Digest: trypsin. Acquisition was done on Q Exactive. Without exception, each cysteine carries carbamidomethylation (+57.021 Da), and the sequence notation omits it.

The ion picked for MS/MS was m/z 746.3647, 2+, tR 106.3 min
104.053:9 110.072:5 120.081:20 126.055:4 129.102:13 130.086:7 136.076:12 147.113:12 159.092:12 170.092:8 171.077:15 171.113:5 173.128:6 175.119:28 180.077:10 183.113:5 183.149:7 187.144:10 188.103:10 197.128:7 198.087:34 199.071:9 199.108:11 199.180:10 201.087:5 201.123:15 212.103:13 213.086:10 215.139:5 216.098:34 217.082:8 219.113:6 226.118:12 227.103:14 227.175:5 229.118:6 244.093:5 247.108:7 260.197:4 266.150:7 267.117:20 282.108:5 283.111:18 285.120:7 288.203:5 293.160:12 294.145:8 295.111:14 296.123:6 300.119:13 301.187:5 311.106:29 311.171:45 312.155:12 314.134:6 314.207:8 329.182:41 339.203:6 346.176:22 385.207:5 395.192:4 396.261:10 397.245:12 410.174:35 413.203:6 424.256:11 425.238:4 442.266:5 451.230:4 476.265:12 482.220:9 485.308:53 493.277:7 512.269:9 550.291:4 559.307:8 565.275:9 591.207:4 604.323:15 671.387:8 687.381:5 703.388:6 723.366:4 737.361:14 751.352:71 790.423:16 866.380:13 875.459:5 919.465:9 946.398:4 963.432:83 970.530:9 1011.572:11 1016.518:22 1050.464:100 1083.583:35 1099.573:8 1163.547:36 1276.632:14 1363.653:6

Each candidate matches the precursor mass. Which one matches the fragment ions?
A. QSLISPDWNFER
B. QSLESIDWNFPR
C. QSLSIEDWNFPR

QSLISPDWNFER, labeled A. The b and y ion matches total 14 for A, 6 for B and 8 for C.

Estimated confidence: confident
Annotation: y8 1050.464, y7 963.432, y5 751.352, b3-18 311.171, b3 329.182, y9 1163.547, b2 216.098, b2-18 198.087, y1 175.119, Imm-F 120.081, int(SL) 201.123, y10 1276.632, precursor-18^2 737.361, y6 866.380, int(SPD) 300.119, Imm-W 159.092, b3-17 312.155, b4-18 424.256, a2 188.103, int(LI-28) 199.180, int(PD) 213.086, b2-17 199.071, y4 565.275, b5-17 512.269, y7^2 482.220, int(SLI) 314.207, int(ISPD) 413.203, int(SL-28) 173.128, y11 1363.653, int(LI) 227.175, b4 442.266, int(SPD-18) 282.108, int(SL-18) 183.113, a3 301.187, y3 451.230, b4-17 425.238, y7-17 946.398, b7-18 723.366